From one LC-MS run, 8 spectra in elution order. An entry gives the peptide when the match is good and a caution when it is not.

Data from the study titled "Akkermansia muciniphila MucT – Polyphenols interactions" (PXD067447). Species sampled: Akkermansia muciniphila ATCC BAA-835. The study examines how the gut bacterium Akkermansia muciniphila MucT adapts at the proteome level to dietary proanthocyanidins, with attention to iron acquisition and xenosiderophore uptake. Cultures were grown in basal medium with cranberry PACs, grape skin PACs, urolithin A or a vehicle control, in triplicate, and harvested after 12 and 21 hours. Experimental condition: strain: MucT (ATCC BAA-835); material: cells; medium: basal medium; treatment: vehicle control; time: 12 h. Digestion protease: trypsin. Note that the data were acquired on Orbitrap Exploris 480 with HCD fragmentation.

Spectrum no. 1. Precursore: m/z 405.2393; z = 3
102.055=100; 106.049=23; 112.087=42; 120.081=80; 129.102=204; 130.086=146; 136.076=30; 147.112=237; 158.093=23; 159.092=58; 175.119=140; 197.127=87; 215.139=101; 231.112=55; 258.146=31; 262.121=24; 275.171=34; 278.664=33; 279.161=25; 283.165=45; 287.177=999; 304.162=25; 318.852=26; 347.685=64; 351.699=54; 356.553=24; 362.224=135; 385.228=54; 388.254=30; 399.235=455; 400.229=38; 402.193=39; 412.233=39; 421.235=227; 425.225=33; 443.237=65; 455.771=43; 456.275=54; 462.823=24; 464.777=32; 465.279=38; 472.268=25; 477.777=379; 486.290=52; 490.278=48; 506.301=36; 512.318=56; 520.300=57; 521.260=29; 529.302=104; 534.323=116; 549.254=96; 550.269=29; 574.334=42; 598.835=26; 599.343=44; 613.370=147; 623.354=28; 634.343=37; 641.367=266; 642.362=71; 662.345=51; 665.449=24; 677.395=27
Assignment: ELIREIRER (prob. 0.95)
PTMs: none; Molecular formula: C51H92N18O16; Intensity explained: 61%; Backbone bonds with an ion: 6 of 8; Taxon: Akkermansia muciniphila; Order not shown by the fragments: I3-R4, I6-R7
Peak identities: 102.055 a1; 112.087 imm R-NH3; 158.093 y1-NH3; 175.119 y1; 215.139 a2; 278.664 y4-NH3 2+; 287.177 y4 2+; 304.162 y2; 351.699 y5 2+; 362.224 y8 3+; 399.235 parent-H2O 3+; 421.235 y6-NH3 2+; 443.237 y3-NH3; 455.771 b7 2+; 477.777 y7-NH3 2+; 486.290 y7 2+; 512.318 b4; 520.300 b8 2+; 534.323 y8-NH3 2+; 613.370 a5; 623.354 b5-H2O; 641.367 b5

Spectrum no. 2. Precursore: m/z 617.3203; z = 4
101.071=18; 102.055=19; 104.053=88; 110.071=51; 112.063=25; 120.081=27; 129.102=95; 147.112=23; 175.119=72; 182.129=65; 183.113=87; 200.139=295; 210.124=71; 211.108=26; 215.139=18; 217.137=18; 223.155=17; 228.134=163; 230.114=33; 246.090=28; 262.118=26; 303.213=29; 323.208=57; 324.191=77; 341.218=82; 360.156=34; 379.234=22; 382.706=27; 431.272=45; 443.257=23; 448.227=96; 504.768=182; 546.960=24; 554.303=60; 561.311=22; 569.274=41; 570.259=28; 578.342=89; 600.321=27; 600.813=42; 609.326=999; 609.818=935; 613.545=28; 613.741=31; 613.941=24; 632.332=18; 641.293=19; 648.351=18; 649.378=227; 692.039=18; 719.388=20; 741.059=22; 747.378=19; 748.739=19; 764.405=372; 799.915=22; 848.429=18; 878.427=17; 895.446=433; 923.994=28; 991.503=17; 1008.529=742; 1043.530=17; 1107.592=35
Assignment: MNFNLTEEQKKAALEAGKQGMK (prob. 0.90)
PTMs: none; Molecular formula: C105H176N30O34S2; Intensity explained: 7%; Backbone bonds with an ion: 7 of 21; Taxon: Akkermansia muciniphila; Order not shown by the fragments: M1-N2, N4-L5, T6-L14, G17-M21
Peak identities: 101.071 imm Q; 102.055 imm E; 104.053 imm M; 120.081 imm F; 129.102 y1-H2O; 147.112 y1; 246.090 b2; 648.351 y6; 692.039 y19 3+; 719.388 y7; 741.059 y20 3+; 848.429 y8; 923.994 y17 2+

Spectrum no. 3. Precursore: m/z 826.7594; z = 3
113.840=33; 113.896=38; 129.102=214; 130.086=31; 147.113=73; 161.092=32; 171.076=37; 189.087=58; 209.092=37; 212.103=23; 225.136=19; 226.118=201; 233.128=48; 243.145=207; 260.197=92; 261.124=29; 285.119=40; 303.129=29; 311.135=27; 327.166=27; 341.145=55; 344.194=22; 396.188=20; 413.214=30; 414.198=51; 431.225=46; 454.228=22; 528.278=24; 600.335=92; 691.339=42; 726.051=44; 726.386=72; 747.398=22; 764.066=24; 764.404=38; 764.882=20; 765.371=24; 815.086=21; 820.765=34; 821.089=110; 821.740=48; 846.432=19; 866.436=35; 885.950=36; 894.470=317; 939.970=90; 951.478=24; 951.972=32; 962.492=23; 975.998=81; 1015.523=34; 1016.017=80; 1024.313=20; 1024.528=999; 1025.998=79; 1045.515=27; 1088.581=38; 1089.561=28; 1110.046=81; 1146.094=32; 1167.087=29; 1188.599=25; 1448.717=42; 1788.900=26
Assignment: STNKPYPSGTVLRDTNFPNEIK (prob. 0.99)
PTMs: none; Molecular formula: C109H172N30O36; Intensity explained: 79%; Backbone bonds with an ion: 11 of 21; Taxon: Akkermansia muciniphila; Order not shown by the fragments: S1-T2, P7-D14, T15-N16, P18-N19
Peak identities: 129.102 y1-H2O; 130.086 y1-NH3; 147.113 y1; 161.092 a2; 171.076 b2-H2O; 189.087 b2; 212.103 int(PN); 233.128 int(PY-CO); 243.145 int(NK); 260.197 y2; 261.124 int(PY); 285.119 b3-H2O; 303.129 b3; 341.145 int(PNE); 344.194 int(TNK); 413.214 b4-H2O; 414.198 b4-NH3; 431.225 b4; 454.228 int(PNEI); 528.278 b5; 600.335 y5; 691.339 b6; 726.051 y19 3+; 726.386 y19 3+ M+1; 747.398 y6; 764.066 y20 3+; 764.404 y20 3+ M+1; 821.089 parent-NH3 3+; 866.436 b16 2+; 885.950 y16-NH3 2+; 894.470 y16 2+; 939.970 b17 2+; 962.492 y8; 975.998 y17 2+; 1015.523 y18-H2O 2+; 1016.017 y18-NH3 2+; 1024.528 y18 2+; 1045.515 b19 2+; 1088.581 y19 2+; 1110.046 b20 2+

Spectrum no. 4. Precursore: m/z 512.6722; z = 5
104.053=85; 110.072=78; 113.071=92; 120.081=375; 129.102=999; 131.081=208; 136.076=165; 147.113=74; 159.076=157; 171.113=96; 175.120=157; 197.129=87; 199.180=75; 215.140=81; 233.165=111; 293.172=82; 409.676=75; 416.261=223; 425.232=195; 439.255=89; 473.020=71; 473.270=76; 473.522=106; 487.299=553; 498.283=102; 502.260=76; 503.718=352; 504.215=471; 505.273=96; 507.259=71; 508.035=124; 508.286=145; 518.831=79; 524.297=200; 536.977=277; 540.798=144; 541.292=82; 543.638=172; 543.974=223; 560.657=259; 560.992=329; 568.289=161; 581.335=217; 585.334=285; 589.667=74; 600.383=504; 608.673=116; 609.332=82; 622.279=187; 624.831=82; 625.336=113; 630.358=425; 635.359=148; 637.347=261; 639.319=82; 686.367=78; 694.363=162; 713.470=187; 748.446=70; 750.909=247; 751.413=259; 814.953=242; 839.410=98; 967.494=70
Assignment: KYAGSDNGSAANRPEAEKLIAAVAR (prob. 0.90)
PTMs: none; Molecular formula: C108H179N35O37; Intensity explained: 27%; Backbone bonds with an ion: 11 of 24; Taxon: Akkermansia muciniphila; Order not shown by the fragments: K1-S5, A11-K18, A22-A24
Peak identities: 136.076 imm Y; 175.120 y1; 416.261 y4; 487.299 y5; 507.259 b5; 536.977 y15 3+; 560.657 y16 3+; 560.992 y16 3+ M+1; 589.667 y17 3+; 600.383 y6; 608.673 y18 3+; 622.279 b6; 713.470 y7

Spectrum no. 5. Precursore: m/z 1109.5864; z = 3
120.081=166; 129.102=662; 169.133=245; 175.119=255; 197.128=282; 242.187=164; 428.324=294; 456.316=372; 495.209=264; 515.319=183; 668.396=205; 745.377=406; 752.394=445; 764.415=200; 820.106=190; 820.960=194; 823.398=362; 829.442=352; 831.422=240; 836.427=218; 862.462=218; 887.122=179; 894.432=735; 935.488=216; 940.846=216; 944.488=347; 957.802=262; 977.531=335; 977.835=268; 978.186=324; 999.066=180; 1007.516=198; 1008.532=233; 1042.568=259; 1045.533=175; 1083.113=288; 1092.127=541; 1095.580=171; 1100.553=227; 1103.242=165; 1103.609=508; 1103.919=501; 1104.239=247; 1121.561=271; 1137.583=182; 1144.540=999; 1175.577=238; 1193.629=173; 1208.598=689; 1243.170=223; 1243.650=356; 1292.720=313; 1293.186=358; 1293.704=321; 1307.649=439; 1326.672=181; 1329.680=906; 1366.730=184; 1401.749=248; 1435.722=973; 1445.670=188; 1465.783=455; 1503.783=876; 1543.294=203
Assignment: LKVTSLEKNQTVADIIKDSVPSGMSIQPGDR (prob. 0.90)
PTMs: none; Molecular formula: C142H244N40O49S; Intensity explained: 19%; Backbone bonds with an ion: 8 of 30; Taxon: Akkermansia muciniphila; Order not shown by the fragments: L1-K2, V3-D14, I16-K17, P21-D30
Peak identities: 175.119 y1; 242.187 b2; 764.415 b14 2+; 820.960 b15 2+; 999.066 b18 2+; 1042.568 b19 2+; 1083.113 b20-H2O 2+; 1092.127 b20 2+; 1103.919 parent-NH3 3+; 1144.540 y11; 1445.670 y14; 1543.294 y29 2+

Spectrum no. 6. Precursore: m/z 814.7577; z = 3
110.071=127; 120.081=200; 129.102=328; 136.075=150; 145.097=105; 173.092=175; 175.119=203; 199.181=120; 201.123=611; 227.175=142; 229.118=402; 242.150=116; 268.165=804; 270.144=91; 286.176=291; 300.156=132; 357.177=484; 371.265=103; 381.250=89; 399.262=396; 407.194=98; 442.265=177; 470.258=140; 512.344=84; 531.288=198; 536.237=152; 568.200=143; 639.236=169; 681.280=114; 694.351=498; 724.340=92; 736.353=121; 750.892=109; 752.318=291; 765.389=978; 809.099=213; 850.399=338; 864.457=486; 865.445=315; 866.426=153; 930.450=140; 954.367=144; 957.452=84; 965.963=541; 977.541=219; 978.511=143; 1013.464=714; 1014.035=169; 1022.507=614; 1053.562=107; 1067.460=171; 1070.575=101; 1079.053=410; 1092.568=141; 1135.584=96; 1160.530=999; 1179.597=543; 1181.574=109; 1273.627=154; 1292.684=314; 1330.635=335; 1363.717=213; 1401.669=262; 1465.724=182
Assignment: ATILIAEDDHAISDLVAYNLER (prob. 0.99)
PTMs: none; Molecular formula: C107H172N28O37; Intensity explained: 54%; Backbone bonds with an ion: 16 of 21; Taxon: Akkermansia muciniphila; Order not shown by the fragments: A1-T2, E7-D9, N19-E21
Peak identities: 110.071 imm H; 136.075 imm Y; 145.097 a2; 173.092 b2; 175.119 y1; 199.181 int(IL-CO); 201.123 int(IS); 227.175 int(IL); 268.165 b3-H2O; 286.176 b3; 371.265 a4; 381.250 b4-H2O; 399.262 b4; 512.344 b5; 531.288 y4; 694.351 y5; 750.892 y13 2+; 765.389 y6; 864.457 y7; 930.450 y16 2+; 957.452 y17-NH3 2+; 965.963 y17 2+; 977.541 y8; 1022.507 y18 2+; 1079.053 y19 2+; 1092.568 y9; 1135.584 y20 2+; 1179.597 y10; 1292.684 y11; 1363.717 y12; 1465.724 b14
Likely co-fragmented peptide: DIAGLFYNTVEMEK, 2+, precursor 815.40. Ions: 229.118 b2; 300.156 b3; 357.177 b4; 407.194 y3; 470.258 b5; 536.237 y4; 736.353 y6; 850.399 y7; 1013.464 y8; 1160.530 y9; 1330.635 y11; 1401.669 y12

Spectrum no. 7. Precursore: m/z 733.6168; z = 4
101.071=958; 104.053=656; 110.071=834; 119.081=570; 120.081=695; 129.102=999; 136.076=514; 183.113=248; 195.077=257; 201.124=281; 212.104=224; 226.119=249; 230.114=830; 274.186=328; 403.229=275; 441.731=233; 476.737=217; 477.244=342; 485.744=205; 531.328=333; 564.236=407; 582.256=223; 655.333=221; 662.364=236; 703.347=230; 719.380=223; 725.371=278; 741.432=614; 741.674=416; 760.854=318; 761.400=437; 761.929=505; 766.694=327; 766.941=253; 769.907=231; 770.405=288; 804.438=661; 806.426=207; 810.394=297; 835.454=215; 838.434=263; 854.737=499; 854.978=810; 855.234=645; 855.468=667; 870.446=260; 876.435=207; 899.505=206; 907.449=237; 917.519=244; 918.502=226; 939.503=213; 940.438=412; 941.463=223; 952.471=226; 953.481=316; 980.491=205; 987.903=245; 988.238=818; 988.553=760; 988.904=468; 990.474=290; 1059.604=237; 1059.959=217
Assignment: GGGRGQGLQAAVEMVDGMVQEARLDAMGK (prob. 0.90)
PTMs: none; Molecular formula: C119H203N39O41S3; Intensity explained: 22%; Backbone bonds with an ion: 8 of 28; Taxon: Akkermansia muciniphila; Order not shown by the fragments: G1-A10, E13-M14, G17-V19, Q20-R23, L24-K29
Peak identities: 101.071 imm Q; 104.053 imm M; 129.102 y1-H2O; 441.731 b10 2+; 477.244 b11 2+; 703.347 y13 2+; 760.854 y14 2+; 766.694 b23 3+; 810.394 y15 2+; 907.449 b19 2+; 940.438 y17 2+; 953.481 b11

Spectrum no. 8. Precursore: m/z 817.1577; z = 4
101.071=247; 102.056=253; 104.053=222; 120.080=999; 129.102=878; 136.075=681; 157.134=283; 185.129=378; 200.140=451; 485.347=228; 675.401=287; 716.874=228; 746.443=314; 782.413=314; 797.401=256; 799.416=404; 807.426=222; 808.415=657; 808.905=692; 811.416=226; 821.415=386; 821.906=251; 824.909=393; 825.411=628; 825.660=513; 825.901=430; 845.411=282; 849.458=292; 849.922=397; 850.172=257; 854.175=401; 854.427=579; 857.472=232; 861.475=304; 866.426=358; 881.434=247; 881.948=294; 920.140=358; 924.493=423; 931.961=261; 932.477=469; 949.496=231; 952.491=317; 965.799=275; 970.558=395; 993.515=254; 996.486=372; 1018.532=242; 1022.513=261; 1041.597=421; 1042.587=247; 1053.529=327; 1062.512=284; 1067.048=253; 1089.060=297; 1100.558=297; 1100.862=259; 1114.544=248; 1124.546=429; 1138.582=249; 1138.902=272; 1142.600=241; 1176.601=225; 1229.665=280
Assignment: TFQPSTTQAQALETLTDSMAEVLDDRQLR (prob. 0.60); or something else (prob. 0.40)
Peak identities: 101.071 imm Q; 102.056 imm E; 104.053 imm M; 120.080 imm F; 716.874 y12 2+; 824.909 y14 2+; 825.411 y14 2+ M+1; 881.434 y15 2+; 931.961 y16 2+; 996.486 y17 2+